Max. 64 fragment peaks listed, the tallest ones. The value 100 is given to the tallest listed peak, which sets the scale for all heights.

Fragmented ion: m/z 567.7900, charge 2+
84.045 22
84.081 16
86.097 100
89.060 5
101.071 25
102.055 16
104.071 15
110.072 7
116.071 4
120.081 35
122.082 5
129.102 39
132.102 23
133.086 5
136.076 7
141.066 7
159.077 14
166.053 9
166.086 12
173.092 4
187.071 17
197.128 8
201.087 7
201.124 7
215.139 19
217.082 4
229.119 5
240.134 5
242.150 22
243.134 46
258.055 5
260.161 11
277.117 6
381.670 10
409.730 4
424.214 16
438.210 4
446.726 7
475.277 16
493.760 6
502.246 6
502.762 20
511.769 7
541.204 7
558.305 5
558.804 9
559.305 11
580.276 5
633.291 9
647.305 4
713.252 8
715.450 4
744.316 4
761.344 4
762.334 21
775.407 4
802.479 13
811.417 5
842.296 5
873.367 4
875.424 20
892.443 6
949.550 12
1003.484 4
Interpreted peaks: 84.045: immonium E-18, 84.081: immonium K-17, 86.097: immonium L/I, 101.071: immonium Q, 102.055: immonium E, 132.102: y1, 215.139: a2, 242.150: y2-18, 243.134: b2, 260.161: y2, 381.670: b6(2+), 438.210: b7(2+), 446.726: y7(2+), 502.246: b8(2+), 647.305: b5, 744.316: b6-18, 762.334: b6, 811.417: b7-64, 875.424: b7, 892.443: y7, 1003.484: b8
Best candidate: LEKM(+15.99)EDIQL
Probability: 98%
Other contenders: n/a
Modifications: oxidation on M4
Theoretical neutral mass: 1133.5638 Da
Precursor error: +1.4 ppm
Matched intensity: 50%
Bonds covered: 5 of 8
Organism: Homo sapiens
Residues the ladder does not order: L1-E2, K3-E5

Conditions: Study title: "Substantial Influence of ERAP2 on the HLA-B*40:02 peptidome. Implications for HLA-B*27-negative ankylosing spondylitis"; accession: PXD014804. The sample derives from Homo sapiens. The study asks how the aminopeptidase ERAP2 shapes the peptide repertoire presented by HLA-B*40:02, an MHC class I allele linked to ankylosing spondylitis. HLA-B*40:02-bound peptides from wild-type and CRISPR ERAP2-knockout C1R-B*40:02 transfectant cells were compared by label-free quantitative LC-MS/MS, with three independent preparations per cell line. Sample details: strain: HMy2.C1R transfected with HLA-B*40:02; material: B lymphoblastoid cells; extract: HLA class I-bound peptides (W6/32 immunoaffinity, acid elution). Undigested sample; no protease applied. Tandem mass spectra were obtained on Q Exactive by means of HCD fragmentation.